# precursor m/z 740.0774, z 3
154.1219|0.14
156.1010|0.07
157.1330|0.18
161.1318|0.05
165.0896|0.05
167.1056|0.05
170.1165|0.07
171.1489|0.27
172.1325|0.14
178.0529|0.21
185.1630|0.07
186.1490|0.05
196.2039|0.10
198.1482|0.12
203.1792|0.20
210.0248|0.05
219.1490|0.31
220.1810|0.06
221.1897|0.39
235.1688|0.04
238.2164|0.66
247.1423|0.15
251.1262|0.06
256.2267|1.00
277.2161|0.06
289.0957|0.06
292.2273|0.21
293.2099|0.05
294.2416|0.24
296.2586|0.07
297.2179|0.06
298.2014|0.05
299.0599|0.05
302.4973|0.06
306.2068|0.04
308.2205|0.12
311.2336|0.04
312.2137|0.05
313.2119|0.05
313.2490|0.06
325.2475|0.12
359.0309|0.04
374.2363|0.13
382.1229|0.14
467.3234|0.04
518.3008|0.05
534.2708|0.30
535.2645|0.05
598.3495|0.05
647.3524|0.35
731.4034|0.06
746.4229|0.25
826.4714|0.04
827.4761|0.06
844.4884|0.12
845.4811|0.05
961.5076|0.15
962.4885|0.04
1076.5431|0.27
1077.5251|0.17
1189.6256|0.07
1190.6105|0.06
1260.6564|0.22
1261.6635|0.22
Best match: VFSLAVNLIAIDSQVLC(+57.02)GAVK as its M+1 isotope
Match probability: 0.65
Other contenders: VFSLAVNLIAIDSQ(+0.98)VLC(+57.02)GAVK (prob. 0.10)
Observed mass: 2217.210 Da (M+1 peak)
Peak assignments for the leading candidate: 219.1490 -> a2, 247.1423 -> b2, 289.0957 -> internal-C(+57.02)GA, 374.2363 -> y4, 518.3008 -> b5, 534.2708 -> y5, 647.3524 -> y6, 731.4034 -> b7, 746.4229 -> y7, 826.4714 -> b8-H2O, 827.4761 -> b8-NH3, 844.4884 -> b8, 961.5076 -> y9, 1076.5431 -> y10, 1189.6256 -> y11, 1260.6564 -> y12, 1261.6635 -> y12 isotope

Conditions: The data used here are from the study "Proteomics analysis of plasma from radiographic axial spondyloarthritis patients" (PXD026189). The material is from Homo sapiens. The sample: material: depleted plasma; time: baseline; treatment: none (pre-treatment); clinical group: axial spondyloarthritis, non-responder. Digestion of the proteins employed trypsin. Acquisition was done on Q Exactive HF.